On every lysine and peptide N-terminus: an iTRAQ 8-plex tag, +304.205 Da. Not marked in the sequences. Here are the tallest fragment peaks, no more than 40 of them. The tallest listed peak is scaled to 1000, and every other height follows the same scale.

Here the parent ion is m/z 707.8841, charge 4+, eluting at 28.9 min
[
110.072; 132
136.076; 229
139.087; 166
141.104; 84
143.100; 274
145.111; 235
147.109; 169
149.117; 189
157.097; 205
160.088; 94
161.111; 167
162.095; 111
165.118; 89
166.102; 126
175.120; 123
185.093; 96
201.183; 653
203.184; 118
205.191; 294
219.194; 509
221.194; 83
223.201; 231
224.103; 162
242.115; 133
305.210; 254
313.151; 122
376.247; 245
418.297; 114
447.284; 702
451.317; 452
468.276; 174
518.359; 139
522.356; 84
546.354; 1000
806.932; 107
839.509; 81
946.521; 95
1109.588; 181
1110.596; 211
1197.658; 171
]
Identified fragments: {"imm. Y": 136.076, "internal PSG-H2O": 224.103, "internal PSG": 242.115, "cleaved tag": 305.210, "internal PSGA": 313.151, "b1": 376.247, "b2": 447.284, "y1": 451.317, "a3": 518.359, "b3": 546.354, "y11^2": 806.932}
Putative peptide: AAVPSGASTGIYEALELRDGDK
Est. probability: 60%
Not ruled out: nothing close
Measured neutral mass: 2827.507 Da

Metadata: The biological material was derived from Acanthochromis polyacanthus. Digested with trypsin. Note that the instrument was Q Exactive HF.